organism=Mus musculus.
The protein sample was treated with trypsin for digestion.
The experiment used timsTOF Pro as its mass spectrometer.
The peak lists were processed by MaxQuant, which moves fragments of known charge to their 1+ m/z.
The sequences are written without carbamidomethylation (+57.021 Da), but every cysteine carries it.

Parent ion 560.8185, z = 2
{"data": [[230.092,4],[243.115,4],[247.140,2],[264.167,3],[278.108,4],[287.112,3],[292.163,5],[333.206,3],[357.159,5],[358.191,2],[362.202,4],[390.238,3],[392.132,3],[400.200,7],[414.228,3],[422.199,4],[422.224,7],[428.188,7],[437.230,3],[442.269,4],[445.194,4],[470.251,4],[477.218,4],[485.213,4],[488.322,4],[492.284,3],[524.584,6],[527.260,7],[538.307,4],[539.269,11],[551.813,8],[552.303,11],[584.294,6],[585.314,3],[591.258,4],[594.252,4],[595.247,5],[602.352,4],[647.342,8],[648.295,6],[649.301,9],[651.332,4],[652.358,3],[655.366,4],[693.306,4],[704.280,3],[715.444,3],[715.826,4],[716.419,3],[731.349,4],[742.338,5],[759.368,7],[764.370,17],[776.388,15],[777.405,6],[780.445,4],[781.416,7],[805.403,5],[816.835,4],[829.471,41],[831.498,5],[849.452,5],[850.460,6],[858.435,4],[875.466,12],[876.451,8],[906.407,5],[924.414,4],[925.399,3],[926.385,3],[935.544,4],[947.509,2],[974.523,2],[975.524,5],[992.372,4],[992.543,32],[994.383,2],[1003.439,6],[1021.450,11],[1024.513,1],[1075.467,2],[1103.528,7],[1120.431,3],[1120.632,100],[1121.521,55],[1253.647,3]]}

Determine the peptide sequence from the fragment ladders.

Charge 2+ and m/z 560.8185 put the neutral mass of the precursor at 1119.622 Da.

The y ions, taken from the C-terminus, build up from water plus a proton (19.018):
y 602.352: +583.334 = an unread stretch
y 715.444: +113.092 = L/I
y 829.471: +114.027 = N
y 992.543: +163.072 = Y
Last y ion to whole peptide (MH+): 128.09 = K

b ladder, read from the N-terminal end, beginning with a proton (1.007):
b2 292.163: +291.156 = a gap, perhaps K + Y
b 647.342: +355.179 = an unread stretch
b 776.388: +129.046 = E
b 875.466: +99.078 = V
b 974.523: +99.057 = V
Remainder from the last b ion to MH+ minus water: 128.10 = K

Between the cleavages of b 647.342 and y 602.352, by the precursor mass: 128.06 = Q

The matching peptide is KYNLQEVVK; 1119.629 Da is its calculated mass. The mass differences alone cannot distinguish L from I.

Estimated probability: 0.99
Assigned peaks: y5 602.35, y6 715.44, y7 829.47, y8 992.54, b2 292.16, b5 647.34, b6 776.39, b7 875.47, b8 974.52, y5-NH3 585.31, y8-NH3 975.52, b6-NH3 759.37, b7-NH3 858.44, a2 264.17, parent-H2O++ 551.81, parent-NH3++ 552.30, parent 1120.63